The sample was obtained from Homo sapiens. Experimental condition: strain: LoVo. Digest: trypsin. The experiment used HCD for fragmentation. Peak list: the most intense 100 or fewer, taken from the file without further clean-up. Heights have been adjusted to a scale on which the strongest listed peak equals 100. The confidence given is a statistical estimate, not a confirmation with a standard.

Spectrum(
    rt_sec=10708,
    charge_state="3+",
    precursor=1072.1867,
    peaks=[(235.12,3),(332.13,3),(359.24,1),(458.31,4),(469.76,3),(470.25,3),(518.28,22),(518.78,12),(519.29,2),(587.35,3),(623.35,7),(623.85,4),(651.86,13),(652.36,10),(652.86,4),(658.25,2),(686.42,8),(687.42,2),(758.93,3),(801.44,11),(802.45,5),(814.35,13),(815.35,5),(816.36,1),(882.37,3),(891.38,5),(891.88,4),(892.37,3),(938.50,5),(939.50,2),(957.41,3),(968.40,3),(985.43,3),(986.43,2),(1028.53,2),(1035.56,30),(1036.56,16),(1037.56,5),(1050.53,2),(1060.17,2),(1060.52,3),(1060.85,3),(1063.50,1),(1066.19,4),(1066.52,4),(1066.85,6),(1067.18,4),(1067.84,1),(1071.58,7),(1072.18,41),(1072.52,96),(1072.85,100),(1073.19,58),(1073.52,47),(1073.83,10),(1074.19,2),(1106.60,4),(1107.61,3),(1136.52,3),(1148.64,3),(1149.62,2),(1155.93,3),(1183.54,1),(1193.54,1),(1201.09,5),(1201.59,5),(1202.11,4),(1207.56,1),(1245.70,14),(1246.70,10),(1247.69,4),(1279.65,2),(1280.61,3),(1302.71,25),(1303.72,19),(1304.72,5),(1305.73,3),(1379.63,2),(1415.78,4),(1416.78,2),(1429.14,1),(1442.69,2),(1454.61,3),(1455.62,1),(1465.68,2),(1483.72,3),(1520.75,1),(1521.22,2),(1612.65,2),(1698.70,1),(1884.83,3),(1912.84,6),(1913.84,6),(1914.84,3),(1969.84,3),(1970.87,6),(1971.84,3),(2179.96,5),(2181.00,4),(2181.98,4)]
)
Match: MAEYYRPGPAGSGGC(cam)GSTIGPLPHDVEVAIR - secure, 99%
Mods: carbamidomethylation on C15
Chemical formula: C139H216N40O44S2
Theoretical neutral mass: 3213.5336 Da
Error: +1.5 ppm
Cleavages seen: 17 of 30
Explained peaks:
235.12: internal-PH
332.13: b3
359.24: y3
458.31: y4
469.76: y8^2
518.28: y9^2
518.78: y9^2 iso1
519.29: y9^2 iso2
587.35: y5
623.35: y11^2
623.85: y11^2 iso1
651.86: y12^2
652.36: y12^2 iso1
652.86: y12^2 iso2
658.25: b5
686.42: y6
758.93: y14^2
801.44: y7
802.45: y7 iso1
814.35: b6
815.35: b6 iso1
816.36: b6 iso2
891.38: b18-H2O^2
891.88: b18-H2O^2 iso1
938.50: y8
939.50: y8 iso1
985.43: b20^2
1035.56: y9
1036.56: y9 iso1
1037.56: y9 iso2
1066.19: precursor-H2O^3
1066.52: precursor-H2O^3 iso1
1066.85: precursor-H2O^3 iso2
1067.18: precursor-H2O^3 iso3
1072.18: precursor^3
1072.52: precursor^3 iso1
1072.85: precursor^3 iso2
1073.19: precursor^3 iso3
1136.52: b10
1148.64: y10
1193.54: b11
1201.09: y25^2
1201.59: y25^2 iso1
1207.56: b24^2
1245.70: y11
1246.70: y11 iso1
1302.71: y12
1303.72: y12 iso1
1304.72: y12 iso2
1305.73: y12 iso3
1415.78: y13
1416.78: y13 iso1
1698.70: b17
1884.83: a19
1912.84: b19
1913.84: b19 iso1
1914.84: b19 iso2
1969.84: b20
2179.96: b22